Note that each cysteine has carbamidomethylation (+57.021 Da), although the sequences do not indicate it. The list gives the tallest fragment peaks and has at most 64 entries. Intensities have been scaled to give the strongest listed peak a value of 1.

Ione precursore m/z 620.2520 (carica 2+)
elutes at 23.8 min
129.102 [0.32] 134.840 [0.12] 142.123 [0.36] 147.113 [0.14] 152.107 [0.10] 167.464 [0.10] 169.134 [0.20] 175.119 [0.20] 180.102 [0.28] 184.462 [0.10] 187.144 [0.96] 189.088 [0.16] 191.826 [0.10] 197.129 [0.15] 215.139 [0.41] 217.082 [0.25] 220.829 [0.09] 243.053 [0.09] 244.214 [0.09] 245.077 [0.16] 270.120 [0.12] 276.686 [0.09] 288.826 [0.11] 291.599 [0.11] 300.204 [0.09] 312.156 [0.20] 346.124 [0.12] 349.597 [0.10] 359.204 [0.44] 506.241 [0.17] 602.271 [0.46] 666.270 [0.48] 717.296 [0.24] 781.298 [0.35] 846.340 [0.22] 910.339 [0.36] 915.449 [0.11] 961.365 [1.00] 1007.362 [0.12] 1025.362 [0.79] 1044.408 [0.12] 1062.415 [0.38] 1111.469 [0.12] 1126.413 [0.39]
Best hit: LTDEDCM[+15.9949]PSR (prob. 0.99)
Calculated monoisotopic mass: 1238.4907 Da
Error: -1.0 ppm
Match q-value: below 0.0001
Measured neutral mass: 1238.489 Da
Marked peaks: y1 175.119, y3 359.204, y4 506.241, y5 666.270, y6 781.298, y7 910.339, y8 1025.362, y9 1126.413, b2 215.139, y5-CH4SO 602.271, y6-CH4SO 717.296, y7-CH4SO 846.340, y8-CH4SO 961.365, y8-H2O 1007.362, y9-CH4SO 1062.415, b2-H2O 197.129, b3-H2O 312.156, a2 187.144, internal-TD-CO 189.088, internal-TD 217.082, internal-DE 245.077, internal-TDE 346.124

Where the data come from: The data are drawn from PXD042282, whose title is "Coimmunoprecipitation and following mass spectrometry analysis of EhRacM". Source species: Entamoeba histolytica HM-1:IMSS. Experimental condition: strain: HM-1:IMSS; material: trophozoites; genotype: HA-EhRacM overexpression; treatment: DSP crosslinking; medium: BIS medium; extract: anti-HA co-immunoprecipitation eluate. Proteins were proteolysed with trypsin. Measurements were performed with Orbitrap Fusion Lumos as the instrument.